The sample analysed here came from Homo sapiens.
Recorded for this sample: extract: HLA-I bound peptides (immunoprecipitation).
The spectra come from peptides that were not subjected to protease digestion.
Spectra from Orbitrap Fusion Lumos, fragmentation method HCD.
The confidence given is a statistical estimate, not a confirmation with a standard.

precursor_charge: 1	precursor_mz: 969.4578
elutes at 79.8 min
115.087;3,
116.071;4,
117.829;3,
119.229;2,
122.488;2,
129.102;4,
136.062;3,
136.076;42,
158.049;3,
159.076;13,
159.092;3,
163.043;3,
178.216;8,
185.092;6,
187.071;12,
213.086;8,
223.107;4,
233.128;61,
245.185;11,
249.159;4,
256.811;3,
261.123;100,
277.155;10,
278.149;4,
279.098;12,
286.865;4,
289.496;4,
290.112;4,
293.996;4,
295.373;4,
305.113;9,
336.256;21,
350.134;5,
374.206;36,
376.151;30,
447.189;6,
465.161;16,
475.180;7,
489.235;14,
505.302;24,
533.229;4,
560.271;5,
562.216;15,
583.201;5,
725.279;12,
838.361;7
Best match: DAYDPYLI - 98%
Elemental formula: C46H64N8O15 | Error: +1.5 ppm | Matched intensity: 43% | Source protein: Cyclin-Q (CCNQ, Q8N1B3) | Species: Homo sapiens | Neutral mass: 968.451 Da | Order not shown by the fragments: D1-A2
Peaks accounted for: 136.076 imm. Y; 374.206 internal PYL; 376.151 internal YDP; 505.302 y4; 465.161 b4; 562.216 b5; 489.235 internal DPYL; 159.076 a2; 187.071 b2; 725.279 b6; 245.185 y2; 838.361 b7; 447.189 internal AYDP; 350.134 b3